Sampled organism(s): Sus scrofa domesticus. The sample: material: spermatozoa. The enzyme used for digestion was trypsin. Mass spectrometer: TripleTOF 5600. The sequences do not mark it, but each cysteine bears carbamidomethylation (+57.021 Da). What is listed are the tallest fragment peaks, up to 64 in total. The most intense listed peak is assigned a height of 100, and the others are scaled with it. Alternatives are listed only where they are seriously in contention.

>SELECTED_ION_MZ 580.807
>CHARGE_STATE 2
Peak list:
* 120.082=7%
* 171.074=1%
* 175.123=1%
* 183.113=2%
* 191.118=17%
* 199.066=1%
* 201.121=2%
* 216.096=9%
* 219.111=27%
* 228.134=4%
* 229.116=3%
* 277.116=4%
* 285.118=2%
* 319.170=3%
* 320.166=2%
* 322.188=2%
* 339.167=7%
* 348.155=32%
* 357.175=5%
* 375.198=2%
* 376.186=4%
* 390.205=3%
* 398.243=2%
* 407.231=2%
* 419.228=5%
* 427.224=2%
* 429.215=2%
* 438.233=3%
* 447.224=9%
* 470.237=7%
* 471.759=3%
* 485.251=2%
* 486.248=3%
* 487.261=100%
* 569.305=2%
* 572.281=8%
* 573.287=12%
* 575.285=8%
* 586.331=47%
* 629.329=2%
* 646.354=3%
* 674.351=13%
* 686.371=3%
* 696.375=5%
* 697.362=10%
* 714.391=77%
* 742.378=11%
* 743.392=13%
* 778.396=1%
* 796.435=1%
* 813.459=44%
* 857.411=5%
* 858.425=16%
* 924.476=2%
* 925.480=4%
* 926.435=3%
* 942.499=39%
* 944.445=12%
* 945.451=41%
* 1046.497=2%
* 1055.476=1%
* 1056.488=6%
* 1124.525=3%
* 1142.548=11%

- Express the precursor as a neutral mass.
  1159.599 Da, obtained as 2 × (m/z − 1.00728).

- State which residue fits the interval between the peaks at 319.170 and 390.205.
  Here the gap is 71.035, a match for alanine (A) with its residue mass of 71.037.

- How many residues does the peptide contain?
  Number of residues: 11.

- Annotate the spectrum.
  {"319.170": "y3", "390.205": "y4", "487.261": "y5", "586.331": "y6", "714.391": "y7", "813.459": "y8", "407.231": "y8(2+)", "942.499": "y9", "471.759": "y9(2+)", "219.111": "b2", "348.155": "b3", "447.224": "b4", "575.285": "b5", "674.351": "b6", "470.237": "y5-NH3", "569.305": "y6-NH3", "696.375": "y7-H2O", "697.362": "y7-NH3", "796.435": "y8-NH3", "924.476": "y9-H2O", "925.480": "y9-NH3", "429.215": "b4-H2O", "191.118": "a2", "320.166": "a3", "419.228": "a4", "646.354": "a6", "216.096": "internal-AGS", "228.134": "internal-VQ", "277.116": "internal-FE", "339.167": "internal-EVQ-H2O", "357.175": "internal-EVQ", "376.186": "internal-FEV", "120.082": "imm F"}

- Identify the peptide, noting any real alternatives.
  AFEVQVPAGSR, confident, 99%